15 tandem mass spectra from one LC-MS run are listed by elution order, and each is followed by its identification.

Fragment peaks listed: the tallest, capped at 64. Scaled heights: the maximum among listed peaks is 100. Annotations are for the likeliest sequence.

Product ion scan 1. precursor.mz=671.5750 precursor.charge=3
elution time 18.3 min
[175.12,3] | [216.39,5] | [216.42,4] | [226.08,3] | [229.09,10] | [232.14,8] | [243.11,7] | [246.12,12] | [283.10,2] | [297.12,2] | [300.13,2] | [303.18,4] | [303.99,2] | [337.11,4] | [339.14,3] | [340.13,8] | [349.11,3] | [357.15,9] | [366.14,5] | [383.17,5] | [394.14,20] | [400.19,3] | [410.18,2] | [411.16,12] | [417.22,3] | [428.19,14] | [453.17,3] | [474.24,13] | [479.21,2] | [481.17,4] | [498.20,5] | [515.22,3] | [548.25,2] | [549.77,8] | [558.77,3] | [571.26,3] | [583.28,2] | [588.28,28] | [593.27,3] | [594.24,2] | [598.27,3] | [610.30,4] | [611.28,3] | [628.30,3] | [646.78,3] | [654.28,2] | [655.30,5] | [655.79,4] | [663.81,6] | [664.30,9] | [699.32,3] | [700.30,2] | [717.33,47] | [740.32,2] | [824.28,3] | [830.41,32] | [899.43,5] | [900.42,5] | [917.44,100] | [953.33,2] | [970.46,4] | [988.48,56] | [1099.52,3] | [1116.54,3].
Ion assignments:
mz,ion
824.28,y7
175.12,y1
594.24,y5
479.21,y4
953.33,y8
Putative peptide: FSHDGEEEEEDDDC[+57.0215]GSR
Probability: 90%
Mass error: +2.9 ppm; Share of listed intensity explained: 2%; Backbone bonds with an ion: 5 of 16; From protein: Zinc finger CCCH domain-containing protein 14 (ZC3H14, Q3ZC82)

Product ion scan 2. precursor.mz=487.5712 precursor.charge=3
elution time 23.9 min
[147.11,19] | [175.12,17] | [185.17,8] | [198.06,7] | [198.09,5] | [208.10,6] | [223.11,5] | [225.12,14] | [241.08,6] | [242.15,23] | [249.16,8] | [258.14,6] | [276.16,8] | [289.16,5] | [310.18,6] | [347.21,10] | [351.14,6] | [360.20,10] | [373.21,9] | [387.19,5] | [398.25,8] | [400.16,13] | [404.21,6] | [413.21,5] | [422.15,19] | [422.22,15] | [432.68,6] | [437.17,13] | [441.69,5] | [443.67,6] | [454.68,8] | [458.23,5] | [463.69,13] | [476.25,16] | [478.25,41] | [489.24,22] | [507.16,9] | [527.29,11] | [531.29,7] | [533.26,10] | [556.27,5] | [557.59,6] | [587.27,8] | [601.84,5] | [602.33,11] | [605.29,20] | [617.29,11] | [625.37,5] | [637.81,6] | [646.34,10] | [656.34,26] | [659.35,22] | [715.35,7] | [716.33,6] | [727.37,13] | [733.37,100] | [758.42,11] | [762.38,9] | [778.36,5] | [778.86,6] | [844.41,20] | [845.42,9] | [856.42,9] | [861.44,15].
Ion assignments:
mz,ion
656.34,b5
605.29,y5
175.12,y1
476.25,y4
727.37,b6
527.29,b4
347.21,y3
856.42,b7
587.27,y5-H2O
398.25,b3
716.33,y6-H2O
458.23,y4-H2O
Putative peptide: RQLEEAEEEATR
Probability: 99%
Mass error: +1.0 ppm; Share of listed intensity explained: 20%; Backbone bonds with an ion: 8 of 11; From protein: Myosin-10 (MYH10, Q27991)
Probable co-eluting peptide: LQSLEQEK (2+, m/z 487.76): y1 147.11, b2 242.15, y3 404.21, y4 533.26, y5 646.34, y6 733.37, y7 861.44

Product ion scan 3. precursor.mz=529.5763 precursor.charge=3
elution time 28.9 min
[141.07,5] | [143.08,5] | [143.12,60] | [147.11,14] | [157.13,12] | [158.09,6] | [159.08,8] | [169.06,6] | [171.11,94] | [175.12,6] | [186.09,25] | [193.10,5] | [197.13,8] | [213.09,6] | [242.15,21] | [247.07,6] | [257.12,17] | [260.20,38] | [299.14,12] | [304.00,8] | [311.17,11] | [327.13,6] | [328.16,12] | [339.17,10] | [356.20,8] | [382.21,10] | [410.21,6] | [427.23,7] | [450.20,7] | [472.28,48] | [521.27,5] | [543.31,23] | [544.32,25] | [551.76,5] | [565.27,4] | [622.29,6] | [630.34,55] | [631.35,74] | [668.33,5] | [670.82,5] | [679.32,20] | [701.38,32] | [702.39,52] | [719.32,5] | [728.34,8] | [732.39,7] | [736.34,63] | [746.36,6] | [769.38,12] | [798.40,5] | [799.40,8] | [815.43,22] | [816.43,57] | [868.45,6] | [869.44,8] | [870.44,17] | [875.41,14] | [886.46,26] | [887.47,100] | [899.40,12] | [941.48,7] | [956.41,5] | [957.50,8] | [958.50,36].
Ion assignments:
mz,ion
147.11,y1
769.38,y6
728.34,y13(2+)
247.07,b2
868.45,y7
670.82,y12(2+)
668.33,y5
Putative peptide: MDATANDVTSDRYK
Probability: 90%
Mass error: +1.8 ppm; Share of listed intensity explained: 5%; Backbone bonds with an ion: 6 of 13; From protein: Protein disulfide-isomerase A4 (PDIA4, Q29RV1)
Probable co-eluting peptide: VAANASAPDLK (2+, m/z 528.79): b2 171.11, b3 242.15, y2 260.20, b4 356.20, b5 427.23, y4 472.28, y5 543.31, y6 630.34, y7 701.38, y8 815.43, y9 886.46, y10 957.50

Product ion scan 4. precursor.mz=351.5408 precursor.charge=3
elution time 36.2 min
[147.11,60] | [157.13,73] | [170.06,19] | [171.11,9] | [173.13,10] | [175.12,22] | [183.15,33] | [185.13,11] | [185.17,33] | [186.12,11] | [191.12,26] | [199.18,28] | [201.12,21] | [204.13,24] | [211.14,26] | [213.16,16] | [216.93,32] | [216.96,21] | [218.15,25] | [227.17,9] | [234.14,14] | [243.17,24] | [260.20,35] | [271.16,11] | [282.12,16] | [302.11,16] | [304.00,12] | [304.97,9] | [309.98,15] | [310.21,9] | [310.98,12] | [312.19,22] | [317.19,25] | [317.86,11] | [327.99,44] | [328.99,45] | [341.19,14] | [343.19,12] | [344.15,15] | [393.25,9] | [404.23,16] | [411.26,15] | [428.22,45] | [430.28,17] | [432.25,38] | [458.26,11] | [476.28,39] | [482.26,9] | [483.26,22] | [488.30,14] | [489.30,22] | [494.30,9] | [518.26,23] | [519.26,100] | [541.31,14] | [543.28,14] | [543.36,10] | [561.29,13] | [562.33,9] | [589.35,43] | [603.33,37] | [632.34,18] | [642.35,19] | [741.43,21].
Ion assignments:
mz,ion
147.11,y1
428.22,y4
476.28,y9(2+)
312.19,b3
741.43,y7
642.35,y6
411.26,b4
341.19,y3
541.31,y5
317.86,y9(3+)
171.11,a2
494.30,b5-H2O
393.25,b4-H2O
Putative peptide: TPIVTLSGHK
Probability: 98%
Mass error: -1.9 ppm; Share of listed intensity explained: 20%; Backbone bonds with an ion: 7 of 9; From protein: Ribosome biogenesis protein WDR12 (WDR12, Q0VC24)

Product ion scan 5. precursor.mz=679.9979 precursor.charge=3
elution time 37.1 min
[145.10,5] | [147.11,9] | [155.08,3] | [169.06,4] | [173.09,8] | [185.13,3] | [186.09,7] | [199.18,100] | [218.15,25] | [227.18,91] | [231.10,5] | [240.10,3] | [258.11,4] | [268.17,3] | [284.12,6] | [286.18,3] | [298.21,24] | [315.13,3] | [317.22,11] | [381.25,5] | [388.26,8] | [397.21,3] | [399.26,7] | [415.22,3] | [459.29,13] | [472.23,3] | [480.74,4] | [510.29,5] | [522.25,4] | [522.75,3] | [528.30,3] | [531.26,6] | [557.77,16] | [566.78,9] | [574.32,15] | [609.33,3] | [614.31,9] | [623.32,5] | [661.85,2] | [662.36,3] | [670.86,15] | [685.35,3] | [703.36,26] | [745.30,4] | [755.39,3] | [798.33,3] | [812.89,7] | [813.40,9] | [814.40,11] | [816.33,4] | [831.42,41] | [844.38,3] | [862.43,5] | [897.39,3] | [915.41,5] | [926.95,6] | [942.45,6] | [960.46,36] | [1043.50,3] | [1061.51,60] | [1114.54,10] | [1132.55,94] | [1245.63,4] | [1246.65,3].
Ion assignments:
mz,ion
218.15,y2
317.22,y3
147.11,y1
813.40,y14(2+) 13C
812.89,y14(2+)
186.09,b2
926.95,y16(2+)
862.43,y15(2+)
169.06,b2-NH3
315.13,b3
609.33,y11(2+)
Putative peptide: GQEVDYEGSRTQEEIVAK
Probability: 90%
Mass error: +3.3 ppm; Share of listed intensity explained: 11%; Backbone bonds with an ion: 7 of 17; From protein: Protein disulfide-isomerase A4 (PDIA4, Q29RV1)
Probable co-eluting peptide: LLATEQEDAAVAK (2+, m/z 679.86): b2 227.18, b3 298.21, y4 388.26, b4 399.26, y5 459.29, b5 528.30, y6 574.32, y7 703.36, y8 831.42, y9 960.46, y10 1061.51, y11 1132.55, y12 1245.63

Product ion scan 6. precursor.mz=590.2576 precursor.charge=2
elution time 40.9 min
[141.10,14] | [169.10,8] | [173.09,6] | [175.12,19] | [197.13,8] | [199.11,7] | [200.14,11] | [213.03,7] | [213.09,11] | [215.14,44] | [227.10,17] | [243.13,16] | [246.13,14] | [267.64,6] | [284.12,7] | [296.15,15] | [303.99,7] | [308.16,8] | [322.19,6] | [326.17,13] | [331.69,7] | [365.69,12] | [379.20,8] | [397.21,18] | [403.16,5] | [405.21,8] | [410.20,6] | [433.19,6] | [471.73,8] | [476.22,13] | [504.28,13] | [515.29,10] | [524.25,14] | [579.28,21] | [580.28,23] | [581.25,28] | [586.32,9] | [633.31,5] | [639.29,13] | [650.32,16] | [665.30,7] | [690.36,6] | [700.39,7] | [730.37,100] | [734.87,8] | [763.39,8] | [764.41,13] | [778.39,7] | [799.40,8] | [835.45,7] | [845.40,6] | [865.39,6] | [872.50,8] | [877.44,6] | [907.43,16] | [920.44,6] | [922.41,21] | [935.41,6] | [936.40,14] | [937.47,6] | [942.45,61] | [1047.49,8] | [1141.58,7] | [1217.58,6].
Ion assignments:
mz,ion
581.25,precursor-H2O(2+)
922.41,y7
175.12,y1
639.29,y4
476.22,y3
433.19,y6(2+)
865.39,y6
Putative peptide: QEGPEYWDR
Probability: 90%
Mass error: +1.2 ppm; Share of listed intensity explained: 13%; Backbone bonds with an ion: 5 of 8
Probable co-eluting peptide: APELGHGVEGGNVAKPDPEVTER (4+, m/z 590.30): b2 169.10, y3 405.21, y4 504.28, y6 730.37, y7 845.40, y8 942.45, y10 1141.58

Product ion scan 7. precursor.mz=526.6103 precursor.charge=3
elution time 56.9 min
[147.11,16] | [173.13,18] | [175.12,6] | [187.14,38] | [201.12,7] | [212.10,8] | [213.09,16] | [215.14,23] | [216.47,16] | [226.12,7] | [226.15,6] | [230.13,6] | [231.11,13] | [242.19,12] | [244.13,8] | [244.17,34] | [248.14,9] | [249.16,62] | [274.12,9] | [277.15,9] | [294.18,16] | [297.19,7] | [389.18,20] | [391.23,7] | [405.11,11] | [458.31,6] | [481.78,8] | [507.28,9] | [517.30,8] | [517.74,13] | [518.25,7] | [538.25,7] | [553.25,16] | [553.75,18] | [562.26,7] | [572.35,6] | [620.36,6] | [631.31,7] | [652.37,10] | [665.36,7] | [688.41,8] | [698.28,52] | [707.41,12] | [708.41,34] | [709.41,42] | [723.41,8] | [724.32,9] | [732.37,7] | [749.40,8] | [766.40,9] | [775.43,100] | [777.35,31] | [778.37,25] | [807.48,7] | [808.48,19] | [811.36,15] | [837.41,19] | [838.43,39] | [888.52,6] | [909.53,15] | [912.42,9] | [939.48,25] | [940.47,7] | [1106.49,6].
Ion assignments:
mz,ion
244.17,y2
147.11,y1
749.40,b7
940.47,y8-H2O
732.37,b7-NH3
226.15,y2-H2O
620.36,b6
Putative peptide: QHAAVLEEEVLDPK
Probability: 90%
Mass error: -0.4 ppm; Share of listed intensity explained: 8%; Backbone bonds with an ion: 4 of 13; From protein: 3'-phosphoadenosine 5'-phosphosulfate synthase 2 (PAPSS2, A0AAA9SQ55)

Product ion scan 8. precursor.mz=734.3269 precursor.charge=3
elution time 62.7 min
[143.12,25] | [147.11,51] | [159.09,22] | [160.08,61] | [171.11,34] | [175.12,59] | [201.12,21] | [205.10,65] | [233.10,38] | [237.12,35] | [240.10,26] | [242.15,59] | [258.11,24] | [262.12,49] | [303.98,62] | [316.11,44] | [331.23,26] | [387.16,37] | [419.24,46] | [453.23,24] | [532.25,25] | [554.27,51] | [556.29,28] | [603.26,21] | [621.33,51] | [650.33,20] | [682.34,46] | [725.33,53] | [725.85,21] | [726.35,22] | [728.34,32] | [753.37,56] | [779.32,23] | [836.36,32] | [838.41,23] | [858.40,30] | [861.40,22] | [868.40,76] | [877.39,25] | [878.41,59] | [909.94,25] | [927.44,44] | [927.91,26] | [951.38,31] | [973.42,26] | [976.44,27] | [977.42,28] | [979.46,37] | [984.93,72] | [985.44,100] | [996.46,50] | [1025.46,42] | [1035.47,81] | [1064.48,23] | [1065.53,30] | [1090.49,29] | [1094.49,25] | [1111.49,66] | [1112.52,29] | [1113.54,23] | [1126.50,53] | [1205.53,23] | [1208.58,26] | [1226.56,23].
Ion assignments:
mz,ion
1035.47,y17(2+)
868.40,y7
984.93,y16(2+)
1111.49,y9
205.10,a2
175.12,y1
753.37,y6
725.33,y12-H2O(2+)
554.27,y4
996.46,y8
682.34,y5
927.44,y15(2+)
233.10,b2
1090.49,b9
977.42,b8
976.44,y16-NH3(2+)
453.23,y3
1205.53,b10
603.26,b10(2+)
Putative peptide: MTDTERDQIDQDAQTFMR
Probability: 99%
Mass error: +2.9 ppm; Share of listed intensity explained: 37%; Backbone bonds with an ion: 12 of 17; From protein: Syntaxin 18 (STX18, A0AAA9SDT0)

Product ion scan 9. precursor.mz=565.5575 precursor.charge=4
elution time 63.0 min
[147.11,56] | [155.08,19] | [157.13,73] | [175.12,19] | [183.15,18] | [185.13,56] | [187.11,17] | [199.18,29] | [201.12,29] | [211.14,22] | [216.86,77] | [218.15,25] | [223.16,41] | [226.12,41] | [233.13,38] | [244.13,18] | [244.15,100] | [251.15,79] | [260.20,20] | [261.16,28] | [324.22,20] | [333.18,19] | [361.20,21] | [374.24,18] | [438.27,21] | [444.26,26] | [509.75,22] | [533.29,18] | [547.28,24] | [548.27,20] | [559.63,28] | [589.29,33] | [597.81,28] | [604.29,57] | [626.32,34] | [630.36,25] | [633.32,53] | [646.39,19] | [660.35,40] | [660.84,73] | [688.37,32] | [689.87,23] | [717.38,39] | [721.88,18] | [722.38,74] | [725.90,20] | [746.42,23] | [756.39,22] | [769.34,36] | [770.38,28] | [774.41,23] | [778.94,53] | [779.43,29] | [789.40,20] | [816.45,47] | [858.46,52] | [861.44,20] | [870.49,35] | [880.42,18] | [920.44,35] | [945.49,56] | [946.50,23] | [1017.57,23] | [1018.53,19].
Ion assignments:
mz,ion
722.38,b7-NH3
147.11,y1
633.32,y11(2+)
589.29,y10-NH3(2+)
199.18,a2
597.81,y10(2+)
746.42,y6
689.87,y12(2+)
861.44,y7
333.18,y3
Putative peptide: IINEPTAAAIAYGLDKREGEK
Probability: 90%
Mass error: +4.5 ppm; Share of listed intensity explained: 17%; Backbone bonds with an ion: 7 of 20; From protein: Endoplasmic reticulum chaperone BiP (HSPA5, Q0VCX2)

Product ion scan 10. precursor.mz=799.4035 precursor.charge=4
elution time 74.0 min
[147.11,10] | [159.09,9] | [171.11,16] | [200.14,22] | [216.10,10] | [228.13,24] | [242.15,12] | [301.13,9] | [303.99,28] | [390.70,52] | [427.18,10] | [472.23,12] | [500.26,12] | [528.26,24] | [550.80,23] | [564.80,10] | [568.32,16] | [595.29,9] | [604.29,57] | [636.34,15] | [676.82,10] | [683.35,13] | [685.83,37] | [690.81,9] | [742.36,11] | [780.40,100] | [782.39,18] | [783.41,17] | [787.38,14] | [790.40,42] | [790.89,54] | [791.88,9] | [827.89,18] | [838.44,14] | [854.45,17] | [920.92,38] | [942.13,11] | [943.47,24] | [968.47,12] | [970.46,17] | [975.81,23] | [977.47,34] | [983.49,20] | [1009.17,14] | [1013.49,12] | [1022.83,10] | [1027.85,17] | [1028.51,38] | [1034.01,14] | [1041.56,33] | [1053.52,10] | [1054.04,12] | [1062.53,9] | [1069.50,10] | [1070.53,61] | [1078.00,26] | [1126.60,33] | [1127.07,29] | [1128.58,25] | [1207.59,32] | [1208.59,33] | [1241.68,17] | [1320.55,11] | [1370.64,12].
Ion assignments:
mz,ion
780.40,y7
390.70,y7(2+)
920.92,y16(2+)
977.47,y17(2+)
1128.58,b11
943.47,y8
975.81,y26(3+)
200.14,y2-H2O
827.89,y15(2+)
1241.68,b12
1027.85,y28(3+)
568.32,y5
171.11,b2
787.38,b8
1034.01,y18(2+)
683.35,y6
968.47,y17-H2O(2+)
472.23,y8(2+)
1054.04,b20-NH3(2+)
742.36,y13(2+)
942.13,y25(3+)
1053.52,y9-H2O
564.80,b11(2+)
147.11,y1
159.09,immonium W
1062.53,b20(2+)
Putative peptide: LGVTSDDVKNVIIWGNHSSTQYPDVNHAK
Probability: 99%
Mass error: +1.8 ppm; Share of listed intensity explained: 39%; Backbone bonds with an ion: 16 of 28; From protein: Malate dehydrogenase, cytoplasmic (MDH1, Q3T145)

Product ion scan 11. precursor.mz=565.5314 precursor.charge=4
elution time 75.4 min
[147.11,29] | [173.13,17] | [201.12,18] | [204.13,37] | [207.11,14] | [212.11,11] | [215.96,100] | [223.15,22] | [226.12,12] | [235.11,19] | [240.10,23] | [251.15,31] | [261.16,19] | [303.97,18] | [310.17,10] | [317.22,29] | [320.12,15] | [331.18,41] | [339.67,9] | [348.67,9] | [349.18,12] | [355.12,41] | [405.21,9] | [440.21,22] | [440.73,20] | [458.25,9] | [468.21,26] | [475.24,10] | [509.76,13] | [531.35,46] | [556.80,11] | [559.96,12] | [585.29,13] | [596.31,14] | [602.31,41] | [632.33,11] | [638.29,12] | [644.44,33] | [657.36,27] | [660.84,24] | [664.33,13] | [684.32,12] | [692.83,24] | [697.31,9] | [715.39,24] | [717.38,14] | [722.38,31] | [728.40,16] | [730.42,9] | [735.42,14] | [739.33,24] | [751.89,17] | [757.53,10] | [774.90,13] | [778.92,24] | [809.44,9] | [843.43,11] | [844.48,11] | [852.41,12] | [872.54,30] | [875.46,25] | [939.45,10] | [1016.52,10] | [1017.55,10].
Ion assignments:
mz,ion
147.11,y1
657.36,y5
875.46,y7
692.83,b13(2+)
440.73,b8(2+)
728.40,y6
684.32,b13-NH3(2+)
475.24,b9-H2O(2+)
310.17,y2
405.21,b7(2+)
348.67,b6(2+)
339.67,b6-H2O(2+)
Putative peptide: RVDSHTLASSNTDFAFSLYK
Probability: 90%
Mass error: -0.1 ppm; Share of listed intensity explained: 16%; Backbone bonds with an ion: 8 of 19

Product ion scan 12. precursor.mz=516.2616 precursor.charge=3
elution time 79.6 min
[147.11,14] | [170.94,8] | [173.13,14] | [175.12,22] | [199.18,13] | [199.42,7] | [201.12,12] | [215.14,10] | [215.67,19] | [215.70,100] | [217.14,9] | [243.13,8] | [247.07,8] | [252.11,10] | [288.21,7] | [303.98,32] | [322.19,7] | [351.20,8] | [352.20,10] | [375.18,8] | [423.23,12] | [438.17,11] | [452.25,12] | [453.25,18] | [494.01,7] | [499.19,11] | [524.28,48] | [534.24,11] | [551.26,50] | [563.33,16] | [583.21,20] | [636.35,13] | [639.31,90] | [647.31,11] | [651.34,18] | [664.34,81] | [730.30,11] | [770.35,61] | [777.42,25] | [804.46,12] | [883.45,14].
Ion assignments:
mz,ion
639.31,y5
664.34,b6
770.35,y6
551.26,b5
524.28,y4
777.42,b7
175.12,y1
423.23,y3
438.17,b4
534.24,b5-NH3
647.31,b6-NH3
252.11,b2
247.07,int(MD)
322.19,y2
Putative peptide: NHEGLLLMDTTFR
Probability: 99%
Mass error: +1.3 ppm; Share of listed intensity explained: 51%; Backbone bonds with an ion: 10 of 12; From protein: Pyruvate carboxylase, mitochondrial (PC, Q29RK2)

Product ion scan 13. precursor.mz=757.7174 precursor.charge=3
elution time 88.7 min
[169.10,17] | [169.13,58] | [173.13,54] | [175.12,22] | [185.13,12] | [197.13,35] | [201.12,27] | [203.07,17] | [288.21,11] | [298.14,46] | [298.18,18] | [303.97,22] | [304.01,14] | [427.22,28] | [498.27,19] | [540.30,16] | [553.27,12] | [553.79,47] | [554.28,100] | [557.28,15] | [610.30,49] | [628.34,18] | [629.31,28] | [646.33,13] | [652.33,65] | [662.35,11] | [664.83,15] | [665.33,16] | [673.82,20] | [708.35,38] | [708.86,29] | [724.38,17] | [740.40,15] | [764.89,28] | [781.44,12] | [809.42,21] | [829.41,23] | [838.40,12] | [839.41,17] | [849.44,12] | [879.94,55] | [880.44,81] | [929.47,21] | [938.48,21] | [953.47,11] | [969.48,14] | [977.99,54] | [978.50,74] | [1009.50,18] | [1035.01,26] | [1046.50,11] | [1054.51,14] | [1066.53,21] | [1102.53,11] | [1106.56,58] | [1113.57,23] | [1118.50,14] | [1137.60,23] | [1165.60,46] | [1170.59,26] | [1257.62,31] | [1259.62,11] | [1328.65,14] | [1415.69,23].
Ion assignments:
mz,ion
880.44,y16(2+) 13C
978.50,y18(2+) 13C
652.33,y18(3+)
879.94,y16(2+)
977.99,y18(2+)
298.14,b3-H2O
708.35,y13(2+)
1257.62,y11
629.31,y11(2+)
427.22,int(PVTE)
764.89,y14(2+)
1170.59,y10
829.41,y15(2+)
1415.69,y13
1113.57,y9
175.12,y1
929.47,y17(2+)
298.18,int(SIP)
203.07,b2
540.30,int(PVTEL)
665.33,y12(2+) 13C
740.40,y6
557.28,y9(2+)
664.83,y12(2+)
969.48,y18-NH3(2+)
1328.65,y12
288.21,y2
Putative peptide: DSIPVTELSASGPFESHDLLR at M+1
Probability: 90%
Share of listed intensity explained: 47%; Backbone bonds with an ion: 14 of 20

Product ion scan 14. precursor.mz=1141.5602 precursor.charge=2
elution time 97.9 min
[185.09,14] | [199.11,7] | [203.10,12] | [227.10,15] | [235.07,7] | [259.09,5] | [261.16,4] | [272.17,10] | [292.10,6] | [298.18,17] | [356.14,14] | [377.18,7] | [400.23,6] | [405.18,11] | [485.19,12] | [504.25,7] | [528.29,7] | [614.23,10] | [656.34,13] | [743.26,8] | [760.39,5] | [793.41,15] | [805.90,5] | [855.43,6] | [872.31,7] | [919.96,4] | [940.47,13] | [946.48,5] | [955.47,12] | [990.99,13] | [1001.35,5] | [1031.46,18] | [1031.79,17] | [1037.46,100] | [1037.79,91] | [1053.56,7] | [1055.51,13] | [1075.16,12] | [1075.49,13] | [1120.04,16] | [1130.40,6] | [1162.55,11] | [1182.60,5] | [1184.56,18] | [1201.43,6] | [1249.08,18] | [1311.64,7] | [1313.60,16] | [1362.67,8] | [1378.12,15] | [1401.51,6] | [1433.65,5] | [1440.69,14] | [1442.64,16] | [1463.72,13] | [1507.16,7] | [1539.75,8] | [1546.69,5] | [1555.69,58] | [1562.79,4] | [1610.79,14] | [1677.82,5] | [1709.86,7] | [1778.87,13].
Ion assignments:
mz,ion
1778.87,y16
1463.72,y13
405.18,b4
1162.55,y10
1362.67,y12
377.18,a4
504.25,b5
235.07,b2
292.10,b3
1677.82,y15
946.48,y8
760.39,y6
1562.79,y14
261.16,y2
Putative peptide: M[+15.9949]SGLVTDVTSLTDSVQELENK
Probability: 90%
Mass error: +2.8 ppm; Share of listed intensity explained: 12%; Backbone bonds with an ion: 12 of 20; From protein: Inhibitor of nuclear factor kappa-B kinase-interacting protein (IKBIP, A2VE53)
Probable co-eluting peptide: TTIPEEEEEEEEAAEVAVEEELFHQQGAPR (3+, m/z 1142.53): b2 203.10, y2 272.17, y4 400.23, y5 528.29, y6 656.34, y7 793.41, y8 940.47, y9 1053.56, y10 1182.60, y11 1311.64, y12 1440.69, y13 1539.75, y14 1610.79, y15 1709.86

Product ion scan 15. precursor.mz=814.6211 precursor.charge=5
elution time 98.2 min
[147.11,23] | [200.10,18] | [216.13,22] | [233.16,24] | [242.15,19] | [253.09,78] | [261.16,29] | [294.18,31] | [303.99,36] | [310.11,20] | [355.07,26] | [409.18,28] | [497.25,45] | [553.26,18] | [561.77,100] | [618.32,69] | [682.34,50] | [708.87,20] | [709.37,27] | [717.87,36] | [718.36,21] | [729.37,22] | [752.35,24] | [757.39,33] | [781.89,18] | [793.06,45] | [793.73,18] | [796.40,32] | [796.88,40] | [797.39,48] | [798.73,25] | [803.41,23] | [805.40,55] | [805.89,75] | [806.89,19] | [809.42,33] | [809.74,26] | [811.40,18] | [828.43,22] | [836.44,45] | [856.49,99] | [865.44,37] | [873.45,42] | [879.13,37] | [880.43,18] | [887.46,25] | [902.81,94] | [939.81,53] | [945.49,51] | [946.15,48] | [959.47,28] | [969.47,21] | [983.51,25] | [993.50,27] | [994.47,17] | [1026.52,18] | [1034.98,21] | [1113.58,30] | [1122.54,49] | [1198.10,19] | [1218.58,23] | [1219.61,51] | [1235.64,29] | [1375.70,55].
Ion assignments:
mz,ion
561.77,b9(2+)
856.49,y8
902.81,y24(3+)
253.09,int(HD)
618.32,b10(2+)
945.49,y25(3+)
682.34,b11(2+)
1122.54,b9
836.44,y22(3+)
497.25,b8(2+)
865.44,b7
879.13,y23(3+)
717.87,b12(2+)
757.39,y14-H2O(2+)
1235.64,b10
993.50,b8
709.37,y13(2+) 13C
798.73,y21(3+)
752.35,b6
1218.58,b10-NH3
216.13,int(SK)
708.87,y13(2+)
242.15,int(IQ)
781.89,b13(2+)
200.10,int(QA)
553.26,b9-NH3(2+)
Putative peptide: KLHDEEIQELQAQIQEQHVQIDMDVSKPDLTAALR
Probability: 90%
Mass error: +2.6 ppm; Share of listed intensity explained: 48%; Backbone bonds with an ion: 11 of 34; From protein: Vimentin (VIM, P48616)

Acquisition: organism=Bos taurus. Sample conditions: material: testes parenchyma. Protein digestion was performed with trypsin. Instrument used: Q Exactive. Fragmentation used: HCD.